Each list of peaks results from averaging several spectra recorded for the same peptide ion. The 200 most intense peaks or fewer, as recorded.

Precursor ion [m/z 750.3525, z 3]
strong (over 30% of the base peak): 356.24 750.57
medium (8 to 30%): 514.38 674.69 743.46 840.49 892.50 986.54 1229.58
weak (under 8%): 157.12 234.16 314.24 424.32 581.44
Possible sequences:
- PGSNPTPQIQNETAAHEENSK, 90%
Modifications: none
Theoretical neutral mass: 2248.0356 Da
Order taken from the database: P1-N4, P5-I9, N11-E12, T13-A15, H16-N19, S20-K21
Interpreted peaks: y2 (234.16) | b4 (356.24) | y6 (743.46) | b9 (892.50) | y9 (986.54) | y11 (1229.58)

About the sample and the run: Biological source: Zea mays. The fragments were produced by HCD. Fragment masses are of low resolution, good to about 0.5 m/z.